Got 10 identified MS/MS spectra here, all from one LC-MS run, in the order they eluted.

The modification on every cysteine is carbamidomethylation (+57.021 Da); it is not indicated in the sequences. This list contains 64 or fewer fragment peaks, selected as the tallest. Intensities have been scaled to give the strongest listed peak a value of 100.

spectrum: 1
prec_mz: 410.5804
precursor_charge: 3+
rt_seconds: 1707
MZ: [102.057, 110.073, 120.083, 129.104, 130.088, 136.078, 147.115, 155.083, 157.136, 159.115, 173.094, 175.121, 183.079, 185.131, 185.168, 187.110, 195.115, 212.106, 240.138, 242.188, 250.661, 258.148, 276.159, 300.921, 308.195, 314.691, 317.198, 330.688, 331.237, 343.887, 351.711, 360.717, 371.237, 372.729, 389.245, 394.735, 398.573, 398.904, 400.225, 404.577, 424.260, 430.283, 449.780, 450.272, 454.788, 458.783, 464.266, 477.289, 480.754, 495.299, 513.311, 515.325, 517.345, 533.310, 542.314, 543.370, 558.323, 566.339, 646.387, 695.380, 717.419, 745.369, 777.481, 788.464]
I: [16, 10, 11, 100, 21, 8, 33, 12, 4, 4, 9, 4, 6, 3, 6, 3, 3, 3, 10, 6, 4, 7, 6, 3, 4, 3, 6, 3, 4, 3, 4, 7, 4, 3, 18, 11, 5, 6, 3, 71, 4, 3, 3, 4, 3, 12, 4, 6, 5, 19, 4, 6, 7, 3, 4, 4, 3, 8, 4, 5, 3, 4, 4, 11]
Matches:
* EALKAAEKLEK - high
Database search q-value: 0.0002
Annotation:
a1 102.057
y1-H2O 129.104
y1-NH3 130.088
y1 147.115
int(AL-CO) 157.136
a2 173.094
b2-H2O 183.079
int(AL) 185.131
int(LK) 242.188
y4-NH3 2+ 250.661
y2-H2O 258.148
y2 276.159
y5-H2O 2+ 314.691
y9 3+ 343.887
y3-H2O 371.237
y3 389.245
y7 2+ 394.735
int(KAAE) 400.225
precursor-H2O 3+ 404.577
b4-H2O 424.260
y8-H2O 2+ 449.780
y8-NH3 2+ 450.272
y8 2+ 458.783
b5-H2O 495.299
b5 513.311
y9 2+ 515.325
y4 517.345
b10-H2O 2+ 533.310
b10 2+ 542.314
b6-H2O 566.339
y5 646.387
b7-H2O 695.380
y6 717.419
y7 788.464

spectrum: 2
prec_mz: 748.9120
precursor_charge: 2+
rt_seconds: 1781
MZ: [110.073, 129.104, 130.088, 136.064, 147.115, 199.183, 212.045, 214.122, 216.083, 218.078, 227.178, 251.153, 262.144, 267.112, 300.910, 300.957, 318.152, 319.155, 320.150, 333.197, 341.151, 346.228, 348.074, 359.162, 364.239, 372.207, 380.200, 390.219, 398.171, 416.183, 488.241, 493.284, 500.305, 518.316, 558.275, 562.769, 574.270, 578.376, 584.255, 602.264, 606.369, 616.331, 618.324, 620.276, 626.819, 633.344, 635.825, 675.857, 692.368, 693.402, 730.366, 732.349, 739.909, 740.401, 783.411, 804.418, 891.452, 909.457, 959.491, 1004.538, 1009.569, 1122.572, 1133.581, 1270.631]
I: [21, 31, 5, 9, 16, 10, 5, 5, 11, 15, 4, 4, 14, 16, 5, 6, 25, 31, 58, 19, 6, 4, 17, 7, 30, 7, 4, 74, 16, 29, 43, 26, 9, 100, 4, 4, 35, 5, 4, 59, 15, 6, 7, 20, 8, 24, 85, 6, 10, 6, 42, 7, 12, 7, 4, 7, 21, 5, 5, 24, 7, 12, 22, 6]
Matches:
* LLHELSSTKPEDK - high
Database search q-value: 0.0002
Annotation:
imm H 110.073
y1-H2O 129.104
y1-NH3 130.088
y1 147.115
a2 199.183
b2 227.178
y2 262.144
b3-H2O 346.228
b3 364.239
int(LHE) 380.200
y4 488.241
b4 493.284
a5 578.376
b5 606.369
y11-H2O 2+ 626.819
y11 2+ 635.825
b12 2+ 675.857
y12 2+ 692.368
b6 693.402
precursor-H2O 2+ 739.909
precursor-NH3 2+ 740.401
y7 804.418
y8 891.452
y9 1004.538
y10 1133.581

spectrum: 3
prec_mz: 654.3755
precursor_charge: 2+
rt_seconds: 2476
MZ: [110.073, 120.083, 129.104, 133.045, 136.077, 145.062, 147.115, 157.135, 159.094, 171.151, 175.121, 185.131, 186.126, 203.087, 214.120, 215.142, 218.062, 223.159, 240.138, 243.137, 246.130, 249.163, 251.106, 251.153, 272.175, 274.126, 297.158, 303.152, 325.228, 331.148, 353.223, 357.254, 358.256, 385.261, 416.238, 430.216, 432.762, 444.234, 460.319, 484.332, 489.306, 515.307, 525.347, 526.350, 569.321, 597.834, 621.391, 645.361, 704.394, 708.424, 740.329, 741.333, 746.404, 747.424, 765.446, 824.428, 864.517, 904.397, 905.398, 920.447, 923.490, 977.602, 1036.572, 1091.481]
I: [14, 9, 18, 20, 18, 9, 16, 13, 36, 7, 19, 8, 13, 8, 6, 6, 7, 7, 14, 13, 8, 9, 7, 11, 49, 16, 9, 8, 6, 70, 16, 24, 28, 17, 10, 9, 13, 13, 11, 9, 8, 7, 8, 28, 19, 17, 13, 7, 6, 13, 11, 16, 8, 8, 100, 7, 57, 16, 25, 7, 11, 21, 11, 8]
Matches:
* LGCLVGSHVIPR - high
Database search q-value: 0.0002
Annotation:
imm H 110.073
imm C(cam) 133.045
int(GS) 145.062
y1 175.121
int(GC) 218.062
int(CL-CO) 246.130
y2 272.175
int(CL) 274.126
a3 303.152
b3 331.148
y3 385.261
a4 416.238
int(GCLV) 430.216
y8 2+ 432.762
b4 444.234
y4 484.332
y9 2+ 489.306
y10 2+ 569.321
y11 2+ 597.834
y5 621.391
y6 708.424
y7 765.446
y8 864.517
b9 923.490
y9 977.602
b10 1036.572

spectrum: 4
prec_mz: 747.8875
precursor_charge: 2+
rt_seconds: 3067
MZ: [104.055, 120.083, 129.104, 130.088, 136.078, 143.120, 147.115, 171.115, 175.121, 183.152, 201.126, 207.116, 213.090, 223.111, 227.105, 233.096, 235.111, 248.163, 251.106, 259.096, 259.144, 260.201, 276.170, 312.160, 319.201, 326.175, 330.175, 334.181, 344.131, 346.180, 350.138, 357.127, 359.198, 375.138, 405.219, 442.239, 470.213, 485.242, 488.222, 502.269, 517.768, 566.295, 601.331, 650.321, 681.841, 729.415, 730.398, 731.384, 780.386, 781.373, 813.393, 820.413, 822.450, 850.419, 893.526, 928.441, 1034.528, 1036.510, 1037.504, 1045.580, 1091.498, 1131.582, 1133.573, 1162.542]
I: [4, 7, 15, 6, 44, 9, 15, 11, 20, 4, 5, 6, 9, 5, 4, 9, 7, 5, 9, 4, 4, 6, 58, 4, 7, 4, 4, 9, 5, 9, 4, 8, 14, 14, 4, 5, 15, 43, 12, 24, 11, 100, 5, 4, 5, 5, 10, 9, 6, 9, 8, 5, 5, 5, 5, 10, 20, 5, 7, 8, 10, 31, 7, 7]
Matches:
* YSLPPDIQFDTAK - high
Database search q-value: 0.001
Annotation:
imm F 120.083
y1-H2O 129.104
y1-NH3 130.088
imm Y 136.078
y1 147.115
y2-NH3 201.126
a2 223.111
b2-H2O 233.096
b2 251.106
y3 319.201
int(PDI) 326.175
b3-H2O 346.180
y9 2+ 517.768
y10 2+ 566.295
y7 822.450
y9 1034.528
y10 1131.582

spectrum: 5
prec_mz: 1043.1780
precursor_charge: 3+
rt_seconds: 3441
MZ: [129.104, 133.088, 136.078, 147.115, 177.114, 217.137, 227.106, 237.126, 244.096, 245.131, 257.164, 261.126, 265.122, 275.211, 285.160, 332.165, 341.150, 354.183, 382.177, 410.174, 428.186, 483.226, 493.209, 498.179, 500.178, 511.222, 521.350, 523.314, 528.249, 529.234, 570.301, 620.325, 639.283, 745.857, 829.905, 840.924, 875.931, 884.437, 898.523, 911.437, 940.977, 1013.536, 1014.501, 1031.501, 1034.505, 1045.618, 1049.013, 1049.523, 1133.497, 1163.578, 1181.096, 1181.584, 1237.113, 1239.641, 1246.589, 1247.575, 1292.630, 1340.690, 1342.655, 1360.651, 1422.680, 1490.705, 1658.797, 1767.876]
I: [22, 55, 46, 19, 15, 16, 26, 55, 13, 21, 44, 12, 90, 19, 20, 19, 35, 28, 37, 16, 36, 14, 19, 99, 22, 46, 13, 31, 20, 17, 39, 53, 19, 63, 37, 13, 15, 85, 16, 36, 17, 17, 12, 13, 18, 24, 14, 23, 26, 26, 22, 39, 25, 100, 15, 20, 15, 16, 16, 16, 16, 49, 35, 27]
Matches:
* GGGLNEQFDLSELPENSTPEDFTEFVKK - fairly high
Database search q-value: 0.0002
Annotation:
y1-H2O 129.104
y1 147.115
a4 257.164
y2 275.211
b4 285.160
int(PEN) 341.150
b5-NH3 382.177
b6-NH3 511.222
y4 521.350
b6 528.249
int(PENST) 529.234
y10 2+ 620.325
b7-NH3 639.283
y15-NH3 2+ 875.931
y15 2+ 884.437
y7 898.523
y16 2+ 940.977
y8 1013.536
b10 1031.501
y18 2+ 1049.013
y18 2+ 13C 1049.523
y10 1239.641
b12 1247.575
y11 1340.690
b13-H2O 1342.655
b13 1360.651
y15 1767.876
Likely also present: TYYPAPFLSDETMPYYK (2+, m/z 1043.49): b2 265.122, b3 428.186, y4 570.301, y9 1133.497, y10 1246.589, y12 1490.705, y14 1658.797

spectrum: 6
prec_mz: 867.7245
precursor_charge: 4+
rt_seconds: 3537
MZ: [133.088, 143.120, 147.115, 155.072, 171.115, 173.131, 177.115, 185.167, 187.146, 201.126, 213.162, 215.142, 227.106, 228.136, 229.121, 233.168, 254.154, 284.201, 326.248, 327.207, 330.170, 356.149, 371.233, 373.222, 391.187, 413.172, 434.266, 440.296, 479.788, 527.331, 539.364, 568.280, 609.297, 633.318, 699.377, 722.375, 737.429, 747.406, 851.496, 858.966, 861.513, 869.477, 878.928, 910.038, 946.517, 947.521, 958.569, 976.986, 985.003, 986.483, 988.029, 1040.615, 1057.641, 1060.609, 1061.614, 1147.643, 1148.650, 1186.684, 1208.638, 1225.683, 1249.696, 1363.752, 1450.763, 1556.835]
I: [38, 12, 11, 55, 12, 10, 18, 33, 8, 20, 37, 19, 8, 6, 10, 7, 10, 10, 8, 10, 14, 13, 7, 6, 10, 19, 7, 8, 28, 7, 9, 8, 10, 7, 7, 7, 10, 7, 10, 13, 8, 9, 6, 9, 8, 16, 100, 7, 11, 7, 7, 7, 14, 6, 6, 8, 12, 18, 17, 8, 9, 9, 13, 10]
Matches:
* LVLNVGYSHPVEFTPEEGITVEVPSNTSVIIK - fairly high
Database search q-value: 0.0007
Annotation:
y1 147.115
a2 185.167
y3 2+ 187.146
b2 213.162
b3 326.248
int(VLN) 327.207
int(TVE) 330.170
int(PEE) 356.149
int(GITV) 371.233
int(PEEG) 413.172
b4 440.296
y9 2+ 479.788
b5 539.364
y8 861.513
y18-H2O 2+ 947.521
y9 958.569
b18 2+ 985.003
y10-NH3 1040.615
y10 1057.641
y11 1186.684
b14 1556.835

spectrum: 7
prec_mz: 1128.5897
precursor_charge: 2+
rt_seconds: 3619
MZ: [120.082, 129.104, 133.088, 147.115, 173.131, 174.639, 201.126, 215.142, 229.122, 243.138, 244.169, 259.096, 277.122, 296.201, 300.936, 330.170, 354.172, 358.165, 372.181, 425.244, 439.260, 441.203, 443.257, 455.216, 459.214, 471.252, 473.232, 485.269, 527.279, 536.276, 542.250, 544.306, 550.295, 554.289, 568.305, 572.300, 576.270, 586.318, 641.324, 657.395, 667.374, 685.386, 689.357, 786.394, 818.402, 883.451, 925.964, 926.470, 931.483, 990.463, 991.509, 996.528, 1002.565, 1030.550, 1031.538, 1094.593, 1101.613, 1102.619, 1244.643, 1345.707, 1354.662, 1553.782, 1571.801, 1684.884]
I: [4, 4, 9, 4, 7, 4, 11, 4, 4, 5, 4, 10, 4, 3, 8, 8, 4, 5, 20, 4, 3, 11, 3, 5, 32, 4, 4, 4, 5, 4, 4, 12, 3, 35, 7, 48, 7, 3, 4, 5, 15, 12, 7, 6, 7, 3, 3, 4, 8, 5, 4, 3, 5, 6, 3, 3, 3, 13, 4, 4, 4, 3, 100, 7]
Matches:
* TVEELIPETDVVIELGGEDAK - high
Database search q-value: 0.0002
Annotation:
y1-H2O 129.104
y1 147.115
a2 173.131
b2 201.126
int(EL-CO) 215.142
int(VE) 229.122
int(EL) 243.138
int(EE) 259.096
b3 330.170
int(EEL-H2O) 354.172
int(VEE) 358.165
int(EEL) 372.181
b4-H2O 441.203
b4 459.214
int(VEEL) 471.252
int(EELI) 485.269
int(PETDV) 542.250
a5 544.306
b5-H2O 554.289
b5 572.300
y6 576.270
int(PETDVV) 641.324
a6 657.395
b6-H2O 667.374
b6 685.386
y7 689.357
y8 818.402
y9 931.483
y10 1030.550
y12 1244.643
y13 1345.707
y15-H2O 1553.782
y15 1571.801
y16 1684.884

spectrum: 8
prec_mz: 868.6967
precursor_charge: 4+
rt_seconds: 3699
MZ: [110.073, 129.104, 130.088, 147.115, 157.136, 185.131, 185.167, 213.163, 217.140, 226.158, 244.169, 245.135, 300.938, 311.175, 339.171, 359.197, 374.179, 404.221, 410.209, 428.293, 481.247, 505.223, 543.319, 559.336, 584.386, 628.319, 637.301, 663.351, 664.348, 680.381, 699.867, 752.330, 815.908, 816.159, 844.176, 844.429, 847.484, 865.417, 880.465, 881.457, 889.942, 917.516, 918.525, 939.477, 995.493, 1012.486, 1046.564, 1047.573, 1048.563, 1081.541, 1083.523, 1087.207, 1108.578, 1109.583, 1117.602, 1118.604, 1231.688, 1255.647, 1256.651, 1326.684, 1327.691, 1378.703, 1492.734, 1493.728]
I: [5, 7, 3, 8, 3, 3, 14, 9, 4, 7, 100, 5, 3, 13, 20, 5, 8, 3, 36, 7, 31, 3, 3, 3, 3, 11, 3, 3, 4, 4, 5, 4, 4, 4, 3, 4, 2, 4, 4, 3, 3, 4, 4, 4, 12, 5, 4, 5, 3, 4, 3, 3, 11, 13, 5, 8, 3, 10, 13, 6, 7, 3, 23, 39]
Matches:
* VLETFDQEKIDYIVHQMAMAGLDQHMPLAK - fairly high
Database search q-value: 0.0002
Annotation:
imm H 110.073
y1-H2O 129.104
y1-NH3 130.088
y1 147.115
a2 185.167
b2 213.163
y7-NH3 2+ 404.221
y4 428.293
y5 559.336
y18 3+ 664.348
y16 2+ 889.942
y8 939.477
y28 3+ 1087.207
y10 1109.583
y22 2+ 1255.647
Likely also present: MLEMLAEADFPIAGVK (2+, m/z 867.96): b2 245.135, b3 374.179, b4 505.223, y6 584.386, y9 917.516, y10 1046.564, y11 1117.602

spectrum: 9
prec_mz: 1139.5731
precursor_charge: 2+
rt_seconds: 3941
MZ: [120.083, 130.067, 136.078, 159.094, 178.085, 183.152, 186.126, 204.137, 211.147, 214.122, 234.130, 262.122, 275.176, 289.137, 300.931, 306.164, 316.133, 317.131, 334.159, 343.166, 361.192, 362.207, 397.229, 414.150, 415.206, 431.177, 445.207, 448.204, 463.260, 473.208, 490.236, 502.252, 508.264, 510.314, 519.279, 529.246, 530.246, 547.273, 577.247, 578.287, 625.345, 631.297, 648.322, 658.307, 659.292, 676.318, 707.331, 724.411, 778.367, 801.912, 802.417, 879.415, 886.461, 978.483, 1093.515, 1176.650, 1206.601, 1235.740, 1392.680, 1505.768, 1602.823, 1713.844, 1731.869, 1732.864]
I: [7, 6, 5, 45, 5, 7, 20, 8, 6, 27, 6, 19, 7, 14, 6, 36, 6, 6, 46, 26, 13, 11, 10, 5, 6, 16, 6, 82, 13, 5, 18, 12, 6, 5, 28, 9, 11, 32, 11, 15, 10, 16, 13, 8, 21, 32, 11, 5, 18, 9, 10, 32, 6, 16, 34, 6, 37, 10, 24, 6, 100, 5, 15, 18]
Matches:
* WFNVEPLWLDVTAEDTSAGK - high
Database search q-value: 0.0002
Annotation:
imm F 120.083
imm W 159.094
int(PL-CO) 183.152
y2-H2O 186.126
y2 204.137
int(PL) 211.147
int(NV) 214.122
int(FN) 262.122
y3 275.176
a2 306.164
b2 334.159
int(NVE) 343.166
int(FNV) 361.192
y4 362.207
int(PLW) 397.229
int(WLD) 415.206
b3-NH3 431.177
b3 448.204
y5 463.260
int(FNVE) 490.236
int(PLWL) 510.314
a4 519.279
b4-NH3 530.246
b4 547.273
y6 578.287
int(PLWLD) 625.345
a5 648.322
b5-H2O 658.307
b5-NH3 659.292
b5 676.318
y7 707.331
int(PLWLDV) 724.411
y8 778.367
y15 2+ 801.912
y15 2+ 13C 802.417
y9 879.415
b7 886.461
y10 978.483
y11 1093.515
y12 1206.601
y13 1392.680
y14 1505.768
y15 1602.823
y16-H2O 1713.844
y16 1731.869
y16 13C 1732.864

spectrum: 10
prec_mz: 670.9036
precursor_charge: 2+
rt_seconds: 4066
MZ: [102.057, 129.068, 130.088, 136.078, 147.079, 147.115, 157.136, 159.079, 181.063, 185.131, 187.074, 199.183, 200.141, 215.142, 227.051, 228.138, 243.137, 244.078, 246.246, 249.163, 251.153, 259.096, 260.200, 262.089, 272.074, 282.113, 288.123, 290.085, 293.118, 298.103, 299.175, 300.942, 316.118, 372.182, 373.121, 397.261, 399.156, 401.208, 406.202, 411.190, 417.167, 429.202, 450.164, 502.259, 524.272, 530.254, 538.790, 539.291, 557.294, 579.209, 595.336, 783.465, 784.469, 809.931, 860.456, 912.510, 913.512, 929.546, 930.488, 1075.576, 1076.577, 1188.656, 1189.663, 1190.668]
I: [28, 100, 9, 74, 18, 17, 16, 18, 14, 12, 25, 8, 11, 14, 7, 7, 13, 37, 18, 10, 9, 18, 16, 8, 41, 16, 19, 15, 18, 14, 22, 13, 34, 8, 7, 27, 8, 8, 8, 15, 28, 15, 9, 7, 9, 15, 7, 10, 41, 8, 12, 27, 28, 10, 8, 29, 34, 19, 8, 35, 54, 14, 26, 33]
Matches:
* ALNIEQIIADLK - fairly high
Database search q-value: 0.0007
Annotation:
imm E 102.057
y1-NH3 130.088
y1 147.115
a2 157.136
b2 185.131
y2 260.200
b3 299.175
y7-NH3 783.465
y8-NH3 912.510
y8 929.546

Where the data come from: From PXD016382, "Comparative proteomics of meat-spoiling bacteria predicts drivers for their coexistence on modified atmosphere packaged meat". Recorded for this sample: material: bacterial cells; medium: meat simulation medium; time: exponential growth phase. Proteins were proteolysed with trypsin. These are HCD spectra acquired on Q Exactive HF-X.